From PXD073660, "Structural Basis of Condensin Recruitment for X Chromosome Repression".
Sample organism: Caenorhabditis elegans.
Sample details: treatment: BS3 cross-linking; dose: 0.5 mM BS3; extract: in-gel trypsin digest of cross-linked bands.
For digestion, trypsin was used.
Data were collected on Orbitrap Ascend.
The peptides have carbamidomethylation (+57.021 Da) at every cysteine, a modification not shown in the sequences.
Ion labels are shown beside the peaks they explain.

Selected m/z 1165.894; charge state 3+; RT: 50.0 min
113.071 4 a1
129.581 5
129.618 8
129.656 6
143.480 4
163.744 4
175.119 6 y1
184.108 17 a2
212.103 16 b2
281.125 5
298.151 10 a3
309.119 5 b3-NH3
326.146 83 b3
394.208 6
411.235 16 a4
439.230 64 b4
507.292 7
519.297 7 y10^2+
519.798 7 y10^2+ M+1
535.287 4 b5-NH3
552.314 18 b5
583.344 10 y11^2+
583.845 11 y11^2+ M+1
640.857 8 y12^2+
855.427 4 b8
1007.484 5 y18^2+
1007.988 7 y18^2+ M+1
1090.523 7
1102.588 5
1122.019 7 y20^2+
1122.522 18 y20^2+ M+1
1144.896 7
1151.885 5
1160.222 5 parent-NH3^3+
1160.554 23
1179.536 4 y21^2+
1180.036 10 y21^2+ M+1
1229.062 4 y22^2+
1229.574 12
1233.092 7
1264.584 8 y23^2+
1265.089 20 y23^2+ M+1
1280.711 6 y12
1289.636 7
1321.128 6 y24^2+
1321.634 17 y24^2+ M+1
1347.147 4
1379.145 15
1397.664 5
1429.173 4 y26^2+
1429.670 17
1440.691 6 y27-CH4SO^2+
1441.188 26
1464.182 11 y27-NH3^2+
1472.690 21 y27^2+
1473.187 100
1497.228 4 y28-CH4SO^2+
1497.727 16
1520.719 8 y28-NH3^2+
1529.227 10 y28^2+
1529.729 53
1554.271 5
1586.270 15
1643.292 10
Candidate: [+26.0157]-NANLISTDIAVDNDVNM[+15.9949]EEDDKPGPSRPATVR (possible)
Observed mass: 3494.660 Da